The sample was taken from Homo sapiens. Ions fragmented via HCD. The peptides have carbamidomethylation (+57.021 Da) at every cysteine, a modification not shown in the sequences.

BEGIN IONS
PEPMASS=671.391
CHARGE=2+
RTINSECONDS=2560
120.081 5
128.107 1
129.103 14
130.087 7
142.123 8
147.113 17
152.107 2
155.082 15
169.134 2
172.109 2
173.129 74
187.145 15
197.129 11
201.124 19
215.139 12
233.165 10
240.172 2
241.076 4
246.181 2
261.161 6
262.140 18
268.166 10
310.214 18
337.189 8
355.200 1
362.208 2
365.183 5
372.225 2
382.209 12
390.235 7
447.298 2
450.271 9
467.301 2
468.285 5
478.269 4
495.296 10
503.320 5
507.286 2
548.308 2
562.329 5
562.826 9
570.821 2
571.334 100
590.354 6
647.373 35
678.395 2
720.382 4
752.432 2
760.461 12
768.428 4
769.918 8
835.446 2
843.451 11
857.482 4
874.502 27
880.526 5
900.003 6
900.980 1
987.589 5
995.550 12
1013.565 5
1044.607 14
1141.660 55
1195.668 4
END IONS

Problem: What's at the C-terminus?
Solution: That is lysine (K).

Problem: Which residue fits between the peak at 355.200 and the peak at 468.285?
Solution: The match is leucine or isoleucine (L/I): gap 113.085, residue mass 113.084.

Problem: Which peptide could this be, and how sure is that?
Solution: {"SLPGLNLGSLKDK": 0.99}

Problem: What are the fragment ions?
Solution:
129.103 y1-H2O
130.087 y1-NH3
147.113 y1
155.082 internal PG
173.129 a2
201.124 b2
262.140 y2
268.166 internal LPG
337.189 b4-H2O
355.200 b4
372.225 y3-H2O
382.209 internal PGLN
390.235 y3
450.271 b5-H2O
468.285 b5
495.296 internal PGLNL
503.320 y4
562.329 y11-H2O²⁺
562.826 y11-NH3²⁺
571.334 y11²⁺
590.354 y5
647.373 y6
752.432 b8
760.461 y7
857.482 y8-NH3
874.502 y8
987.589 y9
1044.607 y10
1141.660 y11
1195.668 b12

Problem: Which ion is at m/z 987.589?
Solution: That's y9 at m/z 987.589, in other words the last 9 residues (LNLGSLKDK), charge 1+.

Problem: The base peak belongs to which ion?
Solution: m/z 571.334 = y11²⁺; the last 11 residues (PGLNLGSLKDK), charge 2+.

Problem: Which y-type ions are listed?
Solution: y1, y2, y3, y4, y5, y6, y7, y8, y9, y10 and y11.

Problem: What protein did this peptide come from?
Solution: Complexin-3 (CPLX3, Q8WVH0), residues 128 to 140.